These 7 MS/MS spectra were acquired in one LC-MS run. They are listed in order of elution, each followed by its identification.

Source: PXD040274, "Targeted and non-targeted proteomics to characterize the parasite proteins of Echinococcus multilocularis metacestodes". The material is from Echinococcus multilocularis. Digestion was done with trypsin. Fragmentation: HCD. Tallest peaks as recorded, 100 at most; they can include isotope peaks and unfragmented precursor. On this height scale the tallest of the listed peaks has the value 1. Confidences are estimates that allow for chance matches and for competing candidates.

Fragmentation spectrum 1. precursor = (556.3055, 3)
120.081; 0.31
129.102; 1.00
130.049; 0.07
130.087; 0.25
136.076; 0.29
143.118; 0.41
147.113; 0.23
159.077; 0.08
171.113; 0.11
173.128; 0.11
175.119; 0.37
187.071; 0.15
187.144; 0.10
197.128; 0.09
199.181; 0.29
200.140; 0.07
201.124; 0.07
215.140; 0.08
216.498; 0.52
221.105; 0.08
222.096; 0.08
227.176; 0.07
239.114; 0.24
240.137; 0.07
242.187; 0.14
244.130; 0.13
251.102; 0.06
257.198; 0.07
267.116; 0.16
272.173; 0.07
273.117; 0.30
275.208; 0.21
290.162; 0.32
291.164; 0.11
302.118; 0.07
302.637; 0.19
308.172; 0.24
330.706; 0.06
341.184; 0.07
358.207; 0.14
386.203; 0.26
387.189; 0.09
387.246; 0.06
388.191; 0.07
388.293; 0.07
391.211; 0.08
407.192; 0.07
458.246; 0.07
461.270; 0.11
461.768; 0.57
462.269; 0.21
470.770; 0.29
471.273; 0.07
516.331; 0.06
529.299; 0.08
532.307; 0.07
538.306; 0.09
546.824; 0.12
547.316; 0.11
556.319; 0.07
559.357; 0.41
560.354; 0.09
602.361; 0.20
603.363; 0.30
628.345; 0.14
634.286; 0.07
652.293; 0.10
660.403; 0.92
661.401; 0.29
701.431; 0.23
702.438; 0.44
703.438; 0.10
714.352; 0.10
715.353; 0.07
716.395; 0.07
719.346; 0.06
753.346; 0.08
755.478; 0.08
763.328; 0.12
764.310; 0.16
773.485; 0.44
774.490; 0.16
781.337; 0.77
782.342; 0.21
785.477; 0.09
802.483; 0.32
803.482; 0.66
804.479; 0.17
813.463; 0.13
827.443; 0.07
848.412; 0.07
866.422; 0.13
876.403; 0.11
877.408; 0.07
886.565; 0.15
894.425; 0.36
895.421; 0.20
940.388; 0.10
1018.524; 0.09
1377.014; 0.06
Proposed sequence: KDYTSGELLTGNLKK
Probability: 99%
Alternative assignments: none in contention
Monoisotopic mass: 1665.8938 Da; Matched intensity: 43%; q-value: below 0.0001
Assignments:
mz,ion
147.11,y1
275.21,y2
388.29,y3
559.36,y5
660.40,y6
330.71,y6++
773.49,y7
387.25,y7++
886.57,y8
244.13,b2
407.19,b3
652.29,b6
781.34,b7
894.43,b8
129.10,y1-H2O
130.09,y1-NH3
257.20,y2-H2O
755.48,y7-H2O
634.29,b6-H2O
763.33,b7-H2O
764.31,b7-NH3
876.40,b8-H2O
753.35,a7
866.42,a8
273.12,int TGN
386.20,int LTGN
387.19,int SGEL
136.08,immonium Y
661.40,y6 isotope
774.49,y7 isotope
782.34,b7 isotope
877.41,b8-H2O isotope
895.42,b8 isotope
Probable second peptide in the scan: GIHTVSILNR/2 at m/z 555.33, with b2 171.11, y1 175.12, b3 308.17, y5 602.36, y6 701.43, y7 802.48

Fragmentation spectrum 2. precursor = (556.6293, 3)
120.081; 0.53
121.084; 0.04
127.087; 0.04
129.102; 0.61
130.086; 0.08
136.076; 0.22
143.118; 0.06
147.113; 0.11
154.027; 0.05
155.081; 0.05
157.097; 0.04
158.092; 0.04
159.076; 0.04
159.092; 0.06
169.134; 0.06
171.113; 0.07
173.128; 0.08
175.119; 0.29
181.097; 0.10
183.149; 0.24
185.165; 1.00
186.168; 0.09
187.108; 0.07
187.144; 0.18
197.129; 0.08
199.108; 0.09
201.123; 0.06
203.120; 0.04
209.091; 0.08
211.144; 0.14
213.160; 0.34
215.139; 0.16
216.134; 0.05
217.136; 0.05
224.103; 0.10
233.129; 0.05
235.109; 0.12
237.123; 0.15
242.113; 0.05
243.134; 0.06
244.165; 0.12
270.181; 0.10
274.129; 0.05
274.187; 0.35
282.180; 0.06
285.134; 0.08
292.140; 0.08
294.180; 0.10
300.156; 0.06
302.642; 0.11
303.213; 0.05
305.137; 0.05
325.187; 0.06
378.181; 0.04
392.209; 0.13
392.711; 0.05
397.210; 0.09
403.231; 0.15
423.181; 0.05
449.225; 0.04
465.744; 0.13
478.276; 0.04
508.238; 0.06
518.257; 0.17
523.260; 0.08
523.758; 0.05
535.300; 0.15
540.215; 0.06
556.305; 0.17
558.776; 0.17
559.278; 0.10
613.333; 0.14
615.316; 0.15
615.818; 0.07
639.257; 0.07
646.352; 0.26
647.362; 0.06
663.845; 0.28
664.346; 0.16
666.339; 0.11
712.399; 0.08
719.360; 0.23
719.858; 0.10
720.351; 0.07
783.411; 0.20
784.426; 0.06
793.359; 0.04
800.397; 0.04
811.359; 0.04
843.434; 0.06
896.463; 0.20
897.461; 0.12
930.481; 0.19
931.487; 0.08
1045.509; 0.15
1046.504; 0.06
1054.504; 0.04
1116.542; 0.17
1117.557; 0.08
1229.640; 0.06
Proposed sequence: VIEPLADFHKDEVR
Probability: 99%
Alternative assignments: none in contention
Monoisotopic mass: 1666.8679 Da; Matched intensity: 55%; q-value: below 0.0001
Assignments:
mz,ion
175.12,y1
274.19,y2
403.23,y3
518.26,y4
646.35,y5
783.41,y6
392.21,y6++
930.48,y7
465.74,y7++
1045.51,y8
523.26,y8++
1116.54,y9
558.78,y9++
615.32,y10++
663.85,y11++
213.16,b2
158.09,y1-NH3
719.36,y12-H2O++
185.17,a2
183.15,int PL-CO
211.14,int PL
215.14,int IE-CO
243.13,int IE
282.18,int PLA
285.13,int FH
300.16,int LAD
397.21,int PLAD
120.08,immonium F
121.08,immonium F isotope
186.17,a2 isotope
392.71,y6++ isotope
523.76,y8++ isotope
559.28,y9++ isotope
615.82,y10++ isotope
664.35,y11++ isotope
719.86,y12-H2O++ isotope
931.49,y7 isotope
1046.50,y8 isotope

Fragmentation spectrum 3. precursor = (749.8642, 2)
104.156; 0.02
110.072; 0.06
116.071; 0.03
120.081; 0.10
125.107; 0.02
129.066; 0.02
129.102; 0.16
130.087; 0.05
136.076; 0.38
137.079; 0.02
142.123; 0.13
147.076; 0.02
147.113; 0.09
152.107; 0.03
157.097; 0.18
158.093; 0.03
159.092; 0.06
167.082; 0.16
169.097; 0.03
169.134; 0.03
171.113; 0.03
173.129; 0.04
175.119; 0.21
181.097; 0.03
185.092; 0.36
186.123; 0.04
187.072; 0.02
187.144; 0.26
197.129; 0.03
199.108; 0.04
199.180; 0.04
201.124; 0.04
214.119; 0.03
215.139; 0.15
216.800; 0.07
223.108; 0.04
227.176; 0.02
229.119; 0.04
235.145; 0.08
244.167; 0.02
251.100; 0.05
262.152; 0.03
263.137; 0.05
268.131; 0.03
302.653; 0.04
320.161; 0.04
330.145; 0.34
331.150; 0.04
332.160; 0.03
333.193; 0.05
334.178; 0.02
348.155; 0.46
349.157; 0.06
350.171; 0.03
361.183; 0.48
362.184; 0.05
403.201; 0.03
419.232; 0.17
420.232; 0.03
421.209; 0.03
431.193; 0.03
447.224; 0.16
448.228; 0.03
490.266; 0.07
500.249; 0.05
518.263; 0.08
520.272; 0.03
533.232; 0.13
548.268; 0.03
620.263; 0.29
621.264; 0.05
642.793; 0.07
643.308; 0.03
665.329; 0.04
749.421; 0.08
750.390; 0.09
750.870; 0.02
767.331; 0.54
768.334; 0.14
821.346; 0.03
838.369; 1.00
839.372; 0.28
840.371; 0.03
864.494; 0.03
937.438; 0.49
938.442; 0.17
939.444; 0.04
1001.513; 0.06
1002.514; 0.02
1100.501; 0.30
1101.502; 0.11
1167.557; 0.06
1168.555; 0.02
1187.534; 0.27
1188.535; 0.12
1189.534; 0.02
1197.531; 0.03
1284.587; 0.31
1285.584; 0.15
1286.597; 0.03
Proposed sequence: ITPSYVAFSGDGER
Probability: 99%
Alternative assignments: none in contention
Monoisotopic mass: 1497.7100 Da; Matched intensity: 79%; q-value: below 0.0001
Assignments:
mz,ion
175.12,y1
361.18,y3
533.23,y5
620.26,y6
767.33,y7
838.37,y8
937.44,y9
1100.50,y10
1187.53,y11
1284.59,y12
642.79,y12++
215.14,b2
158.09,y1-NH3
821.35,y8-NH3
197.13,b2-H2O
187.14,a2
157.10,int PS-CO
167.08,int PS-H2O
171.11,int VA
181.10,int TP-H2O
185.09,int PS
187.07,int GE
199.11,int TP
235.15,int YV-CO
263.14,int YV
330.15,int PSY-H2O
332.16,int SYV-H2O
334.18,int YVA
348.16,int PSY
350.17,int SYV
421.21,int SYVA
447.22,int PSYV
518.26,int PSYVA
665.33,int PSYVAF
120.08,immonium F
136.08,immonium Y
137.08,immonium Y isotope
331.15,int PSY-H2O isotope
349.16,int PSY isotope
362.18,y3 isotope
448.23,int PSYV isotope
621.26,y6 isotope
768.33,y7 isotope
839.37,y8 isotope
840.37,y8 2nd isotope
938.44,y9 isotope
939.44,y9 2nd isotope
1101.50,y10 isotope
1188.54,y11 isotope
1189.53,y11 2nd isotope
1285.58,y12 isotope
1286.60,y12 2nd isotope

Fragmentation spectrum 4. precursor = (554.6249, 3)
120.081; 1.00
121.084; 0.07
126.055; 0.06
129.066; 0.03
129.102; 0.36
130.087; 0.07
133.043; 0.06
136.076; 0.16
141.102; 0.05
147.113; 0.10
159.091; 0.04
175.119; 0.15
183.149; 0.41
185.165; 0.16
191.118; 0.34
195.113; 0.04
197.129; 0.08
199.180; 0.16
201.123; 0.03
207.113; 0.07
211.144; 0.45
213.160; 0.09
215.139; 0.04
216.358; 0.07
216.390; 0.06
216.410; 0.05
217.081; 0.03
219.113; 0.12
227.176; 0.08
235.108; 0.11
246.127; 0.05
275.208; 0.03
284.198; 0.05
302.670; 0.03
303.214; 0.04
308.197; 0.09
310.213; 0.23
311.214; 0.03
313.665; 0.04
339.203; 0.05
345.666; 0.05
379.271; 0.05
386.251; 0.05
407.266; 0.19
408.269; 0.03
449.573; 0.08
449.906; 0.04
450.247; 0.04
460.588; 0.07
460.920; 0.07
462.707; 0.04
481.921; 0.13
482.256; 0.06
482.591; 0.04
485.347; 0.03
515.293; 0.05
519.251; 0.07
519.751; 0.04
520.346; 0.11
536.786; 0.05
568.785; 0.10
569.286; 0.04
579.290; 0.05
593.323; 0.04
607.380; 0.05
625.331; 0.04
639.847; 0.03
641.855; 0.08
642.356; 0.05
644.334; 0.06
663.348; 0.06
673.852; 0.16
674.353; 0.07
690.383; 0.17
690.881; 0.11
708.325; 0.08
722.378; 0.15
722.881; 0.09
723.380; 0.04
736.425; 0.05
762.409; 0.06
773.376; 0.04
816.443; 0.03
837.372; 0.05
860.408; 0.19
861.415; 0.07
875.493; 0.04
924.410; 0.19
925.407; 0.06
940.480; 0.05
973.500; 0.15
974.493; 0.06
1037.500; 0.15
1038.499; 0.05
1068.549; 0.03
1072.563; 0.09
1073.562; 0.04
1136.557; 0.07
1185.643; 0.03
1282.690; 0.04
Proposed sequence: FAPPLVISEEEM[Oxidation]KR
Probability: 99%
Alternative assignments: none in contention
Monoisotopic mass: 1660.8494 Da; Matched intensity: 58%; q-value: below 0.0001
Assignments:
mz,ion
175.12,y1
303.21,y2
450.25,y3
579.29,y4
708.33,y5
837.37,y6
924.41,y7
462.71,y7++
1037.50,y8
519.25,y8++
1136.56,y9
568.79,y9++
625.33,y10++
673.85,y11++
449.57,y11+++
722.38,y12++
481.92,y12+++
219.11,b2
386.25,y3-CH4SO
515.29,y4-CH4SO
644.33,y5-CH4SO
345.67,y5-H2O++
773.38,y6-CH4SO
860.41,y7-CH4SO
1072.56,y9-CH4SO
536.79,y9-CH4SO++
1185.64,y10-CH4SO
593.32,y10-CH4SO++
641.86,y11-CH4SO++
690.38,y12-CH4SO++
191.12,a2
308.20,int PPL
310.21,int PLV
407.27,int PPLV
520.35,int PPLVI
607.38,int PPLVIS
120.08,immonium F
121.08,immonium F isotope
311.21,int PLV isotope
408.27,int PPLV isotope
449.91,y11+++ isotope
482.26,y12+++ isotope
482.59,y12+++ 2nd isotope
519.75,y8++ isotope
569.29,y9++ isotope
642.36,y11-CH4SO++ isotope
674.35,y11++ isotope
690.88,y12-CH4SO++ isotope
722.88,y12++ isotope
723.38,y12++ 2nd isotope
861.42,y7-CH4SO isotope
925.41,y7 isotope
1038.50,y8 isotope
1073.56,y9-CH4SO isotope

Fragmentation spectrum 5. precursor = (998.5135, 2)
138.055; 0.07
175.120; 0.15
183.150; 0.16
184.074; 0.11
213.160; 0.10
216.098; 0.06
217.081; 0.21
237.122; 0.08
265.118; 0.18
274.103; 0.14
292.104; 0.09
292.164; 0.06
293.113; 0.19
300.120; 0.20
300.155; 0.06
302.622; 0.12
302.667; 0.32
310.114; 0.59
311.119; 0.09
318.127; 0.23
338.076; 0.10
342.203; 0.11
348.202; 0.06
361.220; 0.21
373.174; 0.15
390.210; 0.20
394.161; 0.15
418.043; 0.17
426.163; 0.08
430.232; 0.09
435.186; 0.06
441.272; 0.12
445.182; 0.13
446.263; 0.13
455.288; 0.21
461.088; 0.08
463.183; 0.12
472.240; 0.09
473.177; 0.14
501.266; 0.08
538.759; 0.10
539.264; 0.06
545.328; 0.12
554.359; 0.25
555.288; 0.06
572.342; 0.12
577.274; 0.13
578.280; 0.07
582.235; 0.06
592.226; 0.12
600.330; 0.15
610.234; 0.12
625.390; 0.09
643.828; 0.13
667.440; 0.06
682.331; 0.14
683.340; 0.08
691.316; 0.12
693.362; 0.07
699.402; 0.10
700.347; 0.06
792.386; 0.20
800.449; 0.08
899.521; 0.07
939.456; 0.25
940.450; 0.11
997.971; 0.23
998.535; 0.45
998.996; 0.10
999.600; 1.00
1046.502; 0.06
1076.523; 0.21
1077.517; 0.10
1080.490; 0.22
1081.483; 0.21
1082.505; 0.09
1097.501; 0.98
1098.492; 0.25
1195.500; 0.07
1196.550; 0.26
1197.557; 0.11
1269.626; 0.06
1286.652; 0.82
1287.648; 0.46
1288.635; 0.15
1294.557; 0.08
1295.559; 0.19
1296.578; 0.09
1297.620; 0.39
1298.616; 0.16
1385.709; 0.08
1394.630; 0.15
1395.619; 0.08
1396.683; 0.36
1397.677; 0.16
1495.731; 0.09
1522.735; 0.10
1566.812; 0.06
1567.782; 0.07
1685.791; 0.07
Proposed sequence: KVSDAVVTVPAYFNDSQR
Probability: 90%
Alternative assignments: none in contention
Monoisotopic mass: 1995.0062 Da; Matched intensity: 21%; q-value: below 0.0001
Assignments:
mz,ion
175.12,y1
390.21,y3
1097.50,y9
1297.62,y11
1396.68,y12
1566.81,y14
430.23,b4
501.27,b5
600.33,b6
699.40,b7
800.45,b8
899.52,b9
572.34,a6
274.10,int SDA
373.17,int VSDA
1298.62,y11 isotope
1397.68,y12 isotope

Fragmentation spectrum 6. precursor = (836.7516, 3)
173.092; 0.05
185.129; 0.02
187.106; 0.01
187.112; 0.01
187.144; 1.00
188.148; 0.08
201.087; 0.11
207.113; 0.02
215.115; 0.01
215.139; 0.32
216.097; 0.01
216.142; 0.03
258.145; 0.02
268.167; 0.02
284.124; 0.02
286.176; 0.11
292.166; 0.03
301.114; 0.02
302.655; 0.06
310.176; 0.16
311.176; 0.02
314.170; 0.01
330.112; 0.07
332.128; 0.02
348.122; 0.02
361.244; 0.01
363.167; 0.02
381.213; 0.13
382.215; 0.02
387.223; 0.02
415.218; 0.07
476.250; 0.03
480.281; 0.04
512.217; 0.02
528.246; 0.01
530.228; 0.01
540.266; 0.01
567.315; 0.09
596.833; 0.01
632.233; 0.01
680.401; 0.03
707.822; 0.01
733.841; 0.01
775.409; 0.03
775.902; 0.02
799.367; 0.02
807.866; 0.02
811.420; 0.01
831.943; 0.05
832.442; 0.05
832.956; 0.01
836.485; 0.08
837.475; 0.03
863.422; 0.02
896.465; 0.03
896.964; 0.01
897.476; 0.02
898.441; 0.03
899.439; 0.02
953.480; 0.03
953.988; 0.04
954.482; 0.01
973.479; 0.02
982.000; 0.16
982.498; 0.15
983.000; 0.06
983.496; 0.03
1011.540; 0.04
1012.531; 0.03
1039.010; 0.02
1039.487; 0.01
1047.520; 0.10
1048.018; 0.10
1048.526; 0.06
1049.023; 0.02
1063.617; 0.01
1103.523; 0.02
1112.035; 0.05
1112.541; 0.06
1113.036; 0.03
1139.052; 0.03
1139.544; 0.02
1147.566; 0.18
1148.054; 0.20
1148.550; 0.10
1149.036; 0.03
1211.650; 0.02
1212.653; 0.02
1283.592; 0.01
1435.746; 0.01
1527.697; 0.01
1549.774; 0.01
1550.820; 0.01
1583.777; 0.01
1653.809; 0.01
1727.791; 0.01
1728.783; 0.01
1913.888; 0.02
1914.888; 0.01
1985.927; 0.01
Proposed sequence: TIAEMGNELNNEERNLLSVAYK
Probability: 99%
Alternative assignments: none in contention
Monoisotopic mass: 2507.2326 Da; Matched intensity: 75%; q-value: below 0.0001
Assignments:
mz,ion
310.18,y2
381.21,y3
480.28,y4
567.32,y5
680.40,y6
1063.62,y9
596.83,y10++
1435.75,y12
1549.77,y13
775.41,y13++
831.94,y14++
896.47,y15++
953.48,y16++
982.00,y17++
1047.52,y18++
1112.04,y19++
1147.57,y20++
215.14,b2
286.18,b3
415.22,b4
292.17,y2-H2O
973.48,y17-NH3++
1039.01,y18-NH3++
1103.52,y19-NH3++
1139.05,y20-NH3++
268.17,b3-H2O
528.25,b5-H2O
187.14,a2
387.22,a4
173.09,int AE-CO
185.13,int IA
187.11,int SV
201.09,int AE
258.15,int SVA
301.11,int GNE
314.17,int IAE
332.13,int AEM
188.15,a2 isotope
216.14,b2 isotope
311.18,y2 isotope
382.22,y3 isotope
832.44,y14++ isotope
896.96,y15++ isotope
953.99,y16++ isotope
954.48,y16++ 2nd isotope
982.50,y17++ isotope
983.00,y17++ 2nd isotope
983.50,y17++ 3rd isotope
1048.02,y18++ isotope
1048.53,y18++ 2nd isotope
1049.02,y18++ 3rd isotope
1112.54,y19++ isotope
1113.04,y19++ 2nd isotope
1139.54,y20-NH3++ isotope

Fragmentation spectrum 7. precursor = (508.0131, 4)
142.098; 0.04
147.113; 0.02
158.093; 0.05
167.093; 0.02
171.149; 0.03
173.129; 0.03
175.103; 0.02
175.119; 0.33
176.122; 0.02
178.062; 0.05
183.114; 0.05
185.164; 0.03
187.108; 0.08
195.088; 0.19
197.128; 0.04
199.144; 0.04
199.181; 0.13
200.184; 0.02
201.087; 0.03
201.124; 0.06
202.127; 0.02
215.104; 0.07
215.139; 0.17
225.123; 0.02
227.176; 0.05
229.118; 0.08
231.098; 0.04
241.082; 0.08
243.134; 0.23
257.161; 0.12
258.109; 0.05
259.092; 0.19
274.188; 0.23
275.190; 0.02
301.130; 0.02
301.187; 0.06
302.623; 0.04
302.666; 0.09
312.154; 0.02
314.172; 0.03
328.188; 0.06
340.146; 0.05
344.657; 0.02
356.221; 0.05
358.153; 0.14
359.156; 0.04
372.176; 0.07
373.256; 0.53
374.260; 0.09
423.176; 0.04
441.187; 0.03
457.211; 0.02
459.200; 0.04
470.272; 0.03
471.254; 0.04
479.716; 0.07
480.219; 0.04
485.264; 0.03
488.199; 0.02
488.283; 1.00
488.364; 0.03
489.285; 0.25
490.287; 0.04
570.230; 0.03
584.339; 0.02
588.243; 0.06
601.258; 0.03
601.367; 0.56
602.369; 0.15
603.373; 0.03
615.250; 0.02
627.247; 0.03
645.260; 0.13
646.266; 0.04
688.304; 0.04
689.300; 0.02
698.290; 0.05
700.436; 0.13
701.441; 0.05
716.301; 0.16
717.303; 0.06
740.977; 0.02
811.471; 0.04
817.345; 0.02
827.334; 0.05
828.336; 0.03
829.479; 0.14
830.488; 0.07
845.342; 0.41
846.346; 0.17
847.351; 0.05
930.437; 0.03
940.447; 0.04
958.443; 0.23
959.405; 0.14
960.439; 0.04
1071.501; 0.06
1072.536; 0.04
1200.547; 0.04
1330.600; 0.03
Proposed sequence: GHYTEGAELIEEVLDVVR
Probability: 99%
Alternative assignments: none in contention
Monoisotopic mass: 2028.0164 Da; Matched intensity: 87%; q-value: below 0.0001
Assignments:
mz,ion
175.12,y1
274.19,y2
373.26,y3
488.28,y4
601.37,y5
301.19,y5++
700.44,y6
829.48,y7
195.09,b2
358.15,b3
459.20,b4
588.24,b5
645.26,b6
716.30,b7
845.34,b8
423.18,b8++
479.72,b9++
1071.50,b10
1200.55,b11
158.09,y1-NH3
257.16,y2-NH3
470.27,y4-H2O
471.25,y4-NH3
584.34,y5-NH3
811.47,y7-H2O
340.15,b3-H2O
441.19,b4-H2O
570.23,b5-H2O
627.25,b6-H2O
698.29,b7-H2O
827.33,b8-H2O
167.09,a2
688.30,a7
817.35,a8
171.15,int VV-CO
187.11,int DV-CO
199.14,int VV
199.18,int LI-CO
201.09,int AE
201.12,int EV-CO
215.10,int DV
215.14,int EL-CO
225.12,int EL-H2O
227.18,int LI
229.12,int EV
231.10,int TE
241.08,int EE-H2O
243.13,int EL
258.11,int EGA
259.09,int EE
301.13,int HY
314.17,int AEL
328.19,int VLD
356.22,int ELI
359.16,int TEGA
372.18,int IEE
485.26,int ELIE
176.12,y1 isotope
200.18,int LI-CO isotope
202.13,int EV-CO isotope
275.19,y2 isotope
374.26,y3 isotope
480.22,b9++ isotope
489.29,y4 isotope
490.29,y4 2nd isotope
602.37,y5 isotope
603.37,y5 2nd isotope
646.27,b6 isotope
701.44,y6 isotope
717.30,b7 isotope
828.34,b8-H2O isotope
830.49,y7 isotope
846.35,b8 isotope
847.35,b8 2nd isotope